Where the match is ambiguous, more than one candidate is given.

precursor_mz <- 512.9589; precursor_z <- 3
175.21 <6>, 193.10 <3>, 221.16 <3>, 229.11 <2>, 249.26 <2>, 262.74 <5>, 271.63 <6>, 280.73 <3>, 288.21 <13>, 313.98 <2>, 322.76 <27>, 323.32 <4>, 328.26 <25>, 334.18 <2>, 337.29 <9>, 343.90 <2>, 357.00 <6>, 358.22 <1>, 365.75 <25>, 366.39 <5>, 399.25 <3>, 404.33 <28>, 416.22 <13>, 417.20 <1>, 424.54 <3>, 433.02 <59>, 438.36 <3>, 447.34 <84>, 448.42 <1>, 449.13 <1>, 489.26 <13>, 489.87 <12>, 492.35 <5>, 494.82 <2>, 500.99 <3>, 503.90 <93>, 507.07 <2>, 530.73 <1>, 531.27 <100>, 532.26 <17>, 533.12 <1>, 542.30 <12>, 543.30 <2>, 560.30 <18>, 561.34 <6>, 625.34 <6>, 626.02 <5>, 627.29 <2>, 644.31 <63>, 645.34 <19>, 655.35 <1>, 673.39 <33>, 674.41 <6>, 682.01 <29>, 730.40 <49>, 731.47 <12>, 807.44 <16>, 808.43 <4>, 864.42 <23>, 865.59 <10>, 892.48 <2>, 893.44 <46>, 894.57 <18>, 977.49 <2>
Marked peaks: y1 = 175.21, y2 = 288.21, y3 = 416.22, y4 = 531.27, y5 = 644.31, y5^2 = 322.76, y6 = 807.44, y6^2 = 404.33, y7 = 864.42, y7^2 = 433.02, y8 = 977.49, y8^2 = 489.26, b3 = 560.30, b4 = 673.39, b4^2 = 337.29, b5 = 730.40, b5^2 = 365.75, b6 = 893.44, b6^2 = 447.34, b7^2 = 503.90, b9^2 = 625.34, b10^2 = 682.01, y3-NH3 = 399.25, y5-NH3 = 627.29, b3-H2O = 542.30, b6-H2O^2 = 438.36, y3 iso1 = 417.20, y5 iso1 = 645.34, b4 iso1 = 674.41, b5 iso1 = 731.47, y6 iso1 = 808.43, y7 iso1 = 865.59, b6 iso1 = 894.57
Match: (+229.16)-QTTLGYIDQLR
Match confidence: very high, 99%
Modifications: a TMT 6/10/11-plex tag on the N-terminus | Cleavages seen: 8 of 10 | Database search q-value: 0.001

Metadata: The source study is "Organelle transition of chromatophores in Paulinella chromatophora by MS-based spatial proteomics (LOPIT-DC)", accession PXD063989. Sample from Paulinella chromatophora. The sample: material: cells; channels: 10 differential centrifugation fractions plus whole cell lysate. The protein sample was treated with trypsin for digestion. Spectra from Orbitrap Fusion Lumos, fragmentation method CID. Fragment m/z values are accurate only to about 0.5.